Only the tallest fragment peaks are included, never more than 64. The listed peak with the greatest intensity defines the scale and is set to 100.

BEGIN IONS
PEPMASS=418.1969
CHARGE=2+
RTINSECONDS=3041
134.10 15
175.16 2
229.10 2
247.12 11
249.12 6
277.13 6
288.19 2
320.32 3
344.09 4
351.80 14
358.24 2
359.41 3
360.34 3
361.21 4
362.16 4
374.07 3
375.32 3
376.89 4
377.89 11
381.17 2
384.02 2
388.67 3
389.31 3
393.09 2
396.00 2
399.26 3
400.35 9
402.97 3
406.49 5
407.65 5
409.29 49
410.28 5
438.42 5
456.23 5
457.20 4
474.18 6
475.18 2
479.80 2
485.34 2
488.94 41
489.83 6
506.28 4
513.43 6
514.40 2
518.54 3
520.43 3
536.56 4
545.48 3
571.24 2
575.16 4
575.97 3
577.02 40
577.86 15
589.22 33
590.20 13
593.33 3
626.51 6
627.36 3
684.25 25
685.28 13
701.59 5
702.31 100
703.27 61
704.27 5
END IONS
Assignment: C[+57.0215]ISIDLD - about even, 45%; else C[+57.0215]LSLDLD - about even, 45%
Mass alone cannot separate the I and L versions.
Fragment matches (top candidate): 134.10 y1 | 229.10 y2-H2O | 247.12 y2 | 361.21 b3 | 362.16 y3 | 409.29 precursor-H2O²⁺ | 456.23 b4-H2O | 474.18 b4 | 571.24 b5-H2O | 589.22 b5 | 590.20 b5 M+1 | 684.25 b6-H2O | 685.28 b6-H2O M+1 | 702.31 b6

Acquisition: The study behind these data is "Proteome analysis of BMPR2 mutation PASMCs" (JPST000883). In terms of species, the sample is from Mus musculus. Sample details: material: pulmonary artery smooth muscle cells; treatment: hypoxia. Protease used: trypsin. Measured on Orbitrap Fusion ETD. The fragment scans are low resolution (about ±0.5 m/z).